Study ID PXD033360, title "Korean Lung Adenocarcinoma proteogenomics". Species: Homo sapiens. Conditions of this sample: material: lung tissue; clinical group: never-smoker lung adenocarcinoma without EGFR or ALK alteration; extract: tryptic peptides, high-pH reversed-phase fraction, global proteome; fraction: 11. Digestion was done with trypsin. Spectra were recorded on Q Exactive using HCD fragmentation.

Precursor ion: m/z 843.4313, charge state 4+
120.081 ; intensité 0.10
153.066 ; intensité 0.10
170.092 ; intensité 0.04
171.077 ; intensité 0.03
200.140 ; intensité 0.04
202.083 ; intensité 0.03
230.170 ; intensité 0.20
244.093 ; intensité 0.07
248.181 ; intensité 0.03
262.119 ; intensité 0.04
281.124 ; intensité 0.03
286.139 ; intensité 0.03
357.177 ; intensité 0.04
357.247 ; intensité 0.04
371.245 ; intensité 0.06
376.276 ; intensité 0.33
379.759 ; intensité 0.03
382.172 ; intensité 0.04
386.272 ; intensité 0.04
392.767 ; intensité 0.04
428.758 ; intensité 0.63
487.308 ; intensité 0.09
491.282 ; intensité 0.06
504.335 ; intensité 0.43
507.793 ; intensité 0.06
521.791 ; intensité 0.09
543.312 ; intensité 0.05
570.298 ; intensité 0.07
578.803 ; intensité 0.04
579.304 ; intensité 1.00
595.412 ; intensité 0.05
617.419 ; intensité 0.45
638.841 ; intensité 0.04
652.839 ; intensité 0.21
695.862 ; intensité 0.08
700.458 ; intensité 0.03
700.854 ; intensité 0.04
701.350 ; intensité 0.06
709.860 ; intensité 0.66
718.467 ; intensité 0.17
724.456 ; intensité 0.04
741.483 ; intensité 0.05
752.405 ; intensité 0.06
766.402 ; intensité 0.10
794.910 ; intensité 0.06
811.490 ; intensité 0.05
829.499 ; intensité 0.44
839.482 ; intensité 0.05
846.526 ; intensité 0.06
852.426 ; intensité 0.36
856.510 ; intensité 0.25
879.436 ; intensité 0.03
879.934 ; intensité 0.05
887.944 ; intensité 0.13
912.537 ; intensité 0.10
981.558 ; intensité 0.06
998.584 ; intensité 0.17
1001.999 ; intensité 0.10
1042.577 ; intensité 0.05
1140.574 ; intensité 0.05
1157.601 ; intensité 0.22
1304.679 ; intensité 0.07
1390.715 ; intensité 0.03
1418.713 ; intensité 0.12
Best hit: (tmt)-RLLEDGEDFNLGDALDSSNSM(ox)QTIQK(tmt) [probable, 90%]
Theoretical neutral mass: 3369.6764 Da
Intensity explained: 86%
Cleavages seen: 17 of 25
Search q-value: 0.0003
Source protein: Keratin, type I cytoskeletal 18 (KRT18, P05783)
Location: 382-407
Organism: Homo sapiens
Fragment annotation: imm F 120.081, int SN 202.083, whole tag 230.170, int GDA 244.093, int FN 262.119, int LGD 286.139, int LGDA 357.177, b_4++ 371.245, y_1 376.276, b_1 386.272, b_5++ 428.758, y_2-NH3 487.308, y_2 504.335, b_7++ 521.791, b_8-H2O++ 570.298, b_8++ 579.304, b_3-NH3 595.412, y_3 617.419, b_9++ 652.839, y_4-H2O 700.458, b_10-H2O++ 700.854, b_10-NH3++ 701.350, b_10++ 709.860, y_4 718.467, b_4-NH3 724.456, b_4 741.483, b_11++ 766.402, b_12++ 794.910, y_5-NH3 829.499, b_5-NH3 839.482, y_5 846.526, b_13++ 852.426, b_5 856.510, b_14-NH3++ 879.436, b_14-NH3++ isotope 879.934, b_14++ 887.944, b_16++ 1001.999, b_7 1042.577, b_8-NH3 1140.574, b_8 1157.601, b_9 1304.679, a_10 1390.715, b_10 1418.713